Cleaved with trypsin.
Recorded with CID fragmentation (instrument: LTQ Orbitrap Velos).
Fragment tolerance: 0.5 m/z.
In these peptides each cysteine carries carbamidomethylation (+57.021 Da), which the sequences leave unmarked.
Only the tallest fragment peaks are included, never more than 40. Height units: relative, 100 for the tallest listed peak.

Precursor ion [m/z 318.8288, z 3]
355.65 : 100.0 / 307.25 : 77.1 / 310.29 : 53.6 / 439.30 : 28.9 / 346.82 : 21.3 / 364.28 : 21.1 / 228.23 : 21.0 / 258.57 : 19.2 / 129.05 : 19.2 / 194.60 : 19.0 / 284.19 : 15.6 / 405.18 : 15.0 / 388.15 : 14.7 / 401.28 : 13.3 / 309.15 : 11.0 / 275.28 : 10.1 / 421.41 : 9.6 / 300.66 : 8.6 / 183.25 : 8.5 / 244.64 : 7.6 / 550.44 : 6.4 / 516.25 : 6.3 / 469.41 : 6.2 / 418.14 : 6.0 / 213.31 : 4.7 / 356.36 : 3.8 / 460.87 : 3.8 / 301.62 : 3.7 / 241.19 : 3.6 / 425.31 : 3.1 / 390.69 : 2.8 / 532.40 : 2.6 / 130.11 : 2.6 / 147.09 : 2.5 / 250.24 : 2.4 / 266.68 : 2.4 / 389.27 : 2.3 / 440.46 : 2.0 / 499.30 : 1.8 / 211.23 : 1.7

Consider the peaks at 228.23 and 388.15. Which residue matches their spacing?
Gap of 159.92 observed, consistent with residue mass 160.03 for cysteine (C) with carbamidomethylation.

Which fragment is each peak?
147.09 is y1, 310.29 is y2, 439.30 is y3, 284.19 is y4^2+, 364.28 is y5^2+, 228.23 is b2, 388.15 is b3, 194.60 is b3^2+, 516.25 is b4, 258.57 is b4^2+, 129.05 is y1-H2O, 275.28 is y4-H2O^2+, 389.27 is b3 13C, 440.46 is y3 13C

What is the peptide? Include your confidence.
KVCQEYK
Estimated probability: 0.99
Lower-ranked matches: none

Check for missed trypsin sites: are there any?
The missed-cleavage count is 1, with no cut after K1.